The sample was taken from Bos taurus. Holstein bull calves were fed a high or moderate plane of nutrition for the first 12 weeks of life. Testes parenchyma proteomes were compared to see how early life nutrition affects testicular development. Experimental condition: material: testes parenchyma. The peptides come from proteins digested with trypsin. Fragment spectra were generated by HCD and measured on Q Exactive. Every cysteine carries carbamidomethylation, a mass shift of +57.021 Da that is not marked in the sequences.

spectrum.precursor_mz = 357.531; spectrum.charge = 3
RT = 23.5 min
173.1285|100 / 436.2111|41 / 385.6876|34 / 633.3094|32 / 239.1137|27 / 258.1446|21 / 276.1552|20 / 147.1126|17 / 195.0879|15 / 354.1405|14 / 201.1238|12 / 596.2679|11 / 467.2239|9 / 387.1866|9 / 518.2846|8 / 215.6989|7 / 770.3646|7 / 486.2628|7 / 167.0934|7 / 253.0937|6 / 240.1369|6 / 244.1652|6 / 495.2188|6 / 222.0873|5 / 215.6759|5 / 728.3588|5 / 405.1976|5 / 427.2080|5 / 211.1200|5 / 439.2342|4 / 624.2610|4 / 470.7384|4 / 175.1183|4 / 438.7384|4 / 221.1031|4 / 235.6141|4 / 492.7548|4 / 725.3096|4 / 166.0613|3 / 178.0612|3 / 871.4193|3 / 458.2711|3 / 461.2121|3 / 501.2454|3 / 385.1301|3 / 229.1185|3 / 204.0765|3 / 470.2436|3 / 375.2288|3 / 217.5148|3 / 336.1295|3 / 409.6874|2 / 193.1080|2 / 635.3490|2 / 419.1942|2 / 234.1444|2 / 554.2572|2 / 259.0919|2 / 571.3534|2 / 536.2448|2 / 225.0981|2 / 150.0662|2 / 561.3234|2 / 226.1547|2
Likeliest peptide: LQGHLM[Oxidation]TVR 0.45 / MPPINLQEK with an M+1 precursor 0.05
More than one sequence is compatible with the scan.
Marked peaks, assuming the first:
- y1, 175.1183
- y6(3+), 258.1446
- y3, 375.2288
- y4-64, 458.2711
- y8-18(2+), 470.2436
- y8-17(2+), 470.7384
- y5-64, 571.3534
- y5, 635.3490
Probable co-eluting peptide: SITHDIEEK (3+, m/z 357.85): y1 147.1126, b2 201.1238, y2 276.1552, y3 405.1976, y4 518.2846, b5 554.2572, y5 633.3094, y6 770.3646, y7 871.4193